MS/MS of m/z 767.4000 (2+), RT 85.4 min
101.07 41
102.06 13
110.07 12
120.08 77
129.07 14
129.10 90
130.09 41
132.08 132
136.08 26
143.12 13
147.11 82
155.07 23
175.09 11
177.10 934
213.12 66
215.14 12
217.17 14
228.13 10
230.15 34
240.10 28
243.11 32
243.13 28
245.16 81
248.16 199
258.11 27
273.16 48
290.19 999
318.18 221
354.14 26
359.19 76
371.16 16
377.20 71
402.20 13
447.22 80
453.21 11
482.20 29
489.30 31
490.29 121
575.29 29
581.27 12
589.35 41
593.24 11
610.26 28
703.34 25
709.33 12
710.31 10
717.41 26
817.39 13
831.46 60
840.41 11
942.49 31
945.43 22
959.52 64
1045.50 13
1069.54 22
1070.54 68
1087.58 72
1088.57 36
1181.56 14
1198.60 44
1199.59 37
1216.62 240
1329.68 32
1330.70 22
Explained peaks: {"147.11": "y1", "248.16": "y2", "377.20": "y3", "490.29": "y4", "589.35": "y5", "717.41": "y6", "831.46": "y7", "959.52": "y8", "1087.58": "y9", "1216.62": "y10", "318.18": "b2", "447.22": "b3", "575.29": "b4", "703.34": "b5", "817.39": "b6", "945.43": "b7", "129.10": "y1-H2O", "130.09": "y1-NH3", "230.15": "y2-H2O", "359.19": "y3-H2O", "942.49": "y8-NH3", "1070.54": "y9-NH3", "1198.60": "y10-H2O", "1199.59": "y10-NH3", "177.10": "a1", "290.19": "a2", "215.14": "int. LE-CO", "228.13": "int. QV", "240.10": "int. EQ-H2O", "243.11": "int. QN", "243.13": "int. LE", "258.11": "int. EQ", "101.07": "imm. Q", "102.06": "imm. E", "120.08": "imm. F"}
Top candidate: (+57.02)-FLEQQNQVLETK
Reliability: 0.70
Other contenders: something unlisted (prob. 0.30)
Neutral mass: 1532.785 Da

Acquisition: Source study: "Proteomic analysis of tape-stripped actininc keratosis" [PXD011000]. Material from Homo sapiens was analysed. Recorded for this sample: material: skin stratum corneum (tape strip); clinical group: actinic keratosis lesion. Proteolysis: trypsin. Fragment spectra were generated by HCD and measured on Q Exactive.